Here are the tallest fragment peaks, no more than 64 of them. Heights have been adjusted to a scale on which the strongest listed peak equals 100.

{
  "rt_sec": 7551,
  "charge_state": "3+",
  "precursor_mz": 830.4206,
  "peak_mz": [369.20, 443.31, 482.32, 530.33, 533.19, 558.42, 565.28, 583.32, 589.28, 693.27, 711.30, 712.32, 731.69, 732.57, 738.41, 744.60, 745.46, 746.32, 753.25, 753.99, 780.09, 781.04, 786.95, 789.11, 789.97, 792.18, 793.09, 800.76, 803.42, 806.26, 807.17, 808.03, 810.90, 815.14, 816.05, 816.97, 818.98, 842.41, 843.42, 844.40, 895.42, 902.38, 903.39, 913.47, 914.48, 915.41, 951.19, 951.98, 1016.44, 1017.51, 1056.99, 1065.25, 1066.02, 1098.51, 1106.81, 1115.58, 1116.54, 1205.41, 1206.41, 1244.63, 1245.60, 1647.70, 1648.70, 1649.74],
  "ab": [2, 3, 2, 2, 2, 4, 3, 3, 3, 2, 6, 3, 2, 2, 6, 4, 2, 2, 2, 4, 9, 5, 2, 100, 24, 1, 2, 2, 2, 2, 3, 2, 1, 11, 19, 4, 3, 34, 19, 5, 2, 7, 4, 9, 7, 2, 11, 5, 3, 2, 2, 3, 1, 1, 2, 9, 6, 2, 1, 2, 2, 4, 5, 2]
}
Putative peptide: (tmt)-NVSTGDVNVEM(ox)NAAPGVDLTQL (prob. 99%)
Molecular formula: C101[13C]4H174N27[15N]O39S | Calculated mass: 2488.2318 Da | Cleavages seen: 10 of 21 | Protein: Keratin, type I cytoskeletal 10 (KRT10, P13645) | Organism: Homo sapiens | Measured neutral mass: 2488.240 Da | Residues whose order the peaks leave open: N1-V2, S3-D6, N12-A13, P15-V17, D18-L22
Peak identities: 443.31 [b2], 589.28 [y5], 780.09 [b13-18^2], 789.11 [b13^2], 803.42 [b6], 815.14 [b14-18^2], 842.41 [y8], 843.42 [y8+i], 902.38 [b7], 903.39 [b7+i], 913.47 [y9], 914.48 [y9+i], 951.19 [b17^2], 1016.44 [b8], 1017.51 [b8+i], 1098.51 [y11], 1115.58 [b9], 1116.54 [b9+i], 1244.63 [b10], 1245.60 [y12], 1647.70 [b14], 1648.70 [b14+i]

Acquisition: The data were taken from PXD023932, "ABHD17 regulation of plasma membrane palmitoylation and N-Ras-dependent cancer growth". Organism: Homo sapiens. OCI-AML3 cells treated with inhibitors and metabolically labelled with 17-octadecynoic acid (17-ODYA); click-chemistry enrichment of palmitoylated proteins, digestion, likely isobaric multiplexing; Orbitrap Fusion/Fusion Lumos LC-MS/MS. Conditions of this sample: strain: OCI-AML3; material: cells. Digestion: trypsin. The method of fragmentation was CID. Fragments were measured at unit resolution, so match them within 0.5 m/z.